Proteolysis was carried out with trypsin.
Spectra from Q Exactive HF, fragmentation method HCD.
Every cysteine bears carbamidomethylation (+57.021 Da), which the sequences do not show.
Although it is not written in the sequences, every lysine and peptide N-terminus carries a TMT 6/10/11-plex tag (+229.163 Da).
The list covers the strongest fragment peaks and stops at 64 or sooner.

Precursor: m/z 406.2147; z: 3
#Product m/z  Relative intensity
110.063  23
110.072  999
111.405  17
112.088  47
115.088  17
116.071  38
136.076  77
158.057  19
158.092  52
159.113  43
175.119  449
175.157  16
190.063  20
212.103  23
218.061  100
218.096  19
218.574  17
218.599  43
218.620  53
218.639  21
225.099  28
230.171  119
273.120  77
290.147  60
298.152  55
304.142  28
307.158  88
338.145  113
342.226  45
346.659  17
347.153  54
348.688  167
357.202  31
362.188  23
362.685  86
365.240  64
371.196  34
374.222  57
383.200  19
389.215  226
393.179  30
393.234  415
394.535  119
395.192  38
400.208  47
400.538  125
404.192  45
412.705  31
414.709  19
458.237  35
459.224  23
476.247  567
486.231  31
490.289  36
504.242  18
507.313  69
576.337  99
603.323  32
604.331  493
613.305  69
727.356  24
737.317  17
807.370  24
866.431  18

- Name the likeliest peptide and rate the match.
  {"YPNHSVDR": "99%"}

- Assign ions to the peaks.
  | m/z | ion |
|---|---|
| 110.072 | imm H |
| 112.088 | imm R-NH3 |
| 136.076 | imm Y |
| 158.092 | y1-NH3 |
| 175.119 | y1 |
| 212.103 | PN internal |
| 225.099 | HS internal |
| 230.171 | whole tag |
| 273.120 | y2-NH3 |
| 290.147 | y2 |
| 298.152 | y5-H2O++ |
| 307.158 | y5++ |
| 362.685 | b4-NH3++ |
| 365.240 | a1 |
| 371.196 | b4++ |
| 389.215 | y3 |
| 393.234 | b1 |
| 400.208 | precursor-H2O+++ |
| 400.538 | precursor-NH3+++ |
| 404.192 | y7-NH3++ |
| 412.705 | y7++ |
| 458.237 | y4-H2O |
| 459.224 | y4-NH3 |
| 476.247 | y4 |
| 490.289 | b2 |
| 576.337 | a3 |
| 604.331 | b3 |
| 613.305 | y5 |
| 727.356 | y6 |
| 807.370 | y7-NH3 |

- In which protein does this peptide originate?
  Scaffold attachment factor B1 (Safb, O88453), residues 781 to 788.